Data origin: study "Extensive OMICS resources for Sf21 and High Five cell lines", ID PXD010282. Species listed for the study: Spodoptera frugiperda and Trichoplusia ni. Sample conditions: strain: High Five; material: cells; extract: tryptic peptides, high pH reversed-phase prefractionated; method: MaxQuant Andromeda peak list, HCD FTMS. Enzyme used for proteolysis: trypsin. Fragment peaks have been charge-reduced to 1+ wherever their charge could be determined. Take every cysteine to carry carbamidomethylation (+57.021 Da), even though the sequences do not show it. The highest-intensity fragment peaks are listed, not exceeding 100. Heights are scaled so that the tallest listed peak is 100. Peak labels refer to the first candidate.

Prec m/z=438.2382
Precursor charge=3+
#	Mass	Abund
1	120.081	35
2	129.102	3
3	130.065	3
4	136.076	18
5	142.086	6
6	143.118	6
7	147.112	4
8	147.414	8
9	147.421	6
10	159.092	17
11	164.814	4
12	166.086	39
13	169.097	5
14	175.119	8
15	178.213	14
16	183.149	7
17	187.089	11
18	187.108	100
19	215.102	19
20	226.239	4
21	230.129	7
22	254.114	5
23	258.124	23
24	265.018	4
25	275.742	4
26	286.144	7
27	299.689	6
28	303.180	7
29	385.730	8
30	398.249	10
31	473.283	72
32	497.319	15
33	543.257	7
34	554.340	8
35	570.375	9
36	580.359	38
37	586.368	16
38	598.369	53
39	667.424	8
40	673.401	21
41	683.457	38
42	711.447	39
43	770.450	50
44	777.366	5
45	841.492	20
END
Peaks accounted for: 175.119 is y(1) | 303.180 is y(2) | 473.283 is y(4) | 586.368 is y(5) | 673.401 is y(6) | 770.450 is y(7) | 385.730 is y(7)^2+ | 841.492 is y(8) | 215.102 is b(2) | 286.144 is b(3) | 543.257 is b(5) | 398.249 is y(3)-H2O | 187.108 is a(2) | 169.097 is AP internal | 230.129 is AW-CO internal | 258.124 is AW internal | 159.092 is imm(W)
Shortlist:
1. DVAWAPSLGLQR: 99%
PTMs: none | Precursor error: -0.6 ppm | Bonds covered: 9 of 11 | From protein: Protein SEC13 homolog (LOC113505023, A0A7E5WRE9) | Protein positions: 215-226 | Residues whose order the peaks leave open: D1-V2, G9-L10